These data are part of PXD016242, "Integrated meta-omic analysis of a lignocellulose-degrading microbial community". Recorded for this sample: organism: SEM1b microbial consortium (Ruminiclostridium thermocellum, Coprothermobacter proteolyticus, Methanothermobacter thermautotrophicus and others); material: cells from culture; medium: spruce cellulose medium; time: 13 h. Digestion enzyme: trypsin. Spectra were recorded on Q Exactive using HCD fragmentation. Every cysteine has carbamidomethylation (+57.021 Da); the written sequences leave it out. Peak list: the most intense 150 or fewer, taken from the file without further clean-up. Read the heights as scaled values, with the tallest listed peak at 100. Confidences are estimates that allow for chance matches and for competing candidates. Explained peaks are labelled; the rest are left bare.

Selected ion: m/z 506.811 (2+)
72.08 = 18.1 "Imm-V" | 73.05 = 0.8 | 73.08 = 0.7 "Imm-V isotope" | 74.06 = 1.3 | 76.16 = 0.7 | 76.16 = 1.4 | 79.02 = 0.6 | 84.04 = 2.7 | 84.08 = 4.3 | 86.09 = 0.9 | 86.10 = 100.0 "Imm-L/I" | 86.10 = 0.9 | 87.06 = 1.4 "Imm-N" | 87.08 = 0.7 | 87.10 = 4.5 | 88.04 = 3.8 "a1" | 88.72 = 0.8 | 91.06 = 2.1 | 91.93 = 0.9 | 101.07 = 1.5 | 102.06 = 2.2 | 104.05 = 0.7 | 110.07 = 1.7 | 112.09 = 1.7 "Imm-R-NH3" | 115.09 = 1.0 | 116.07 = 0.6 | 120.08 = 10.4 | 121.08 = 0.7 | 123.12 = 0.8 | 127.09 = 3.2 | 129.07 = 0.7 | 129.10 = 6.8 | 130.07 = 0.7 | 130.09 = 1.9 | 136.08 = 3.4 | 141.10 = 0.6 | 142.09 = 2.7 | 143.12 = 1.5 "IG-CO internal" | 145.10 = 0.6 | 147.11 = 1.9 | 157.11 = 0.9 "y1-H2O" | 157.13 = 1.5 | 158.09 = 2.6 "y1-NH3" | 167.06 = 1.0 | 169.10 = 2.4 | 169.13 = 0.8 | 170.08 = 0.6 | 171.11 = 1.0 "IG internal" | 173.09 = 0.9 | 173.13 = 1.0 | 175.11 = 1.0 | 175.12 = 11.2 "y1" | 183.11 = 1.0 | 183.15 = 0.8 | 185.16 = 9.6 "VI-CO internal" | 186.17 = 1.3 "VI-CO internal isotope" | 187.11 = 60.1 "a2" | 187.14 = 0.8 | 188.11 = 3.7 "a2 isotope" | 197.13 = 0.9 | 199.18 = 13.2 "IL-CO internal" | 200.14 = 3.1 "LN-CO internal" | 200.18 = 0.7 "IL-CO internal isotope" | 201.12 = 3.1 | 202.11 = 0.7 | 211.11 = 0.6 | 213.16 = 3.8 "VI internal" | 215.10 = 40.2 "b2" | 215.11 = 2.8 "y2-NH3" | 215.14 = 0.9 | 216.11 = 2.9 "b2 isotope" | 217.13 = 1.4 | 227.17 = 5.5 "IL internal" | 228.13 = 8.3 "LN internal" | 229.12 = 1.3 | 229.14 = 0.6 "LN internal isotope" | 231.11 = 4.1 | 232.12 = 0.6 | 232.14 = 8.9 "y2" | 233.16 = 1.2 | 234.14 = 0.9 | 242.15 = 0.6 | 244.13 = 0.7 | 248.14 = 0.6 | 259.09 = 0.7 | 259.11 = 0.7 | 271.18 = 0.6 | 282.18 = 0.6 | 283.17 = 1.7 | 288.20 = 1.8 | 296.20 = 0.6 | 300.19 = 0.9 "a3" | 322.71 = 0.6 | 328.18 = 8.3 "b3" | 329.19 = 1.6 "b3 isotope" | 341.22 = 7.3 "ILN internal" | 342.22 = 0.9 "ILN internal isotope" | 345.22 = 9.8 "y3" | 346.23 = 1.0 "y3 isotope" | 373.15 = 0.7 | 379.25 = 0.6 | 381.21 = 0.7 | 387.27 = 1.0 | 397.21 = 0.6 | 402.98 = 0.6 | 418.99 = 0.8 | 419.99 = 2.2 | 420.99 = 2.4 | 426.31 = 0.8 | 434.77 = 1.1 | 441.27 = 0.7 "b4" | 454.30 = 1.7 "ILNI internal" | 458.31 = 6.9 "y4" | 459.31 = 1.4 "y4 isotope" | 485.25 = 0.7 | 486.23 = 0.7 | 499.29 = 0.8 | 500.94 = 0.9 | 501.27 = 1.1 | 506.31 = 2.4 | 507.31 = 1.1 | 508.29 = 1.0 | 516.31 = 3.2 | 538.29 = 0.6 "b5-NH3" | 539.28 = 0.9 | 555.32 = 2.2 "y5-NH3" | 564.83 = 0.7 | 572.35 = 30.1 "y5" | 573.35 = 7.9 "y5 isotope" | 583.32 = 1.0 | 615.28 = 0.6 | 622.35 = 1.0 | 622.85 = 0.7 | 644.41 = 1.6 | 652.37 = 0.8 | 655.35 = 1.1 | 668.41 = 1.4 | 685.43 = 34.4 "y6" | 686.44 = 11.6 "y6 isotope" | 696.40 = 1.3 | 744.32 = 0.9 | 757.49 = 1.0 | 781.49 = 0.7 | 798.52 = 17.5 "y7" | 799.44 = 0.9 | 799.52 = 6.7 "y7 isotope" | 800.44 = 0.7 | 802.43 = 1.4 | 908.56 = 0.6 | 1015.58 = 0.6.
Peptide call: DVILNIIGR
Est. probability: 98%
Modifications: none | Explained intensity: 76% | Cleavages seen: 7 of 8 | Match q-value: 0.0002 | Protein: Probable 3-isopropylmalate dehydratase large subunit (leuC, O27439) | Location: 176-184 | Taxon: Methanothermobacter thermautotrophicus | Residues the ladder does not order: D1-V2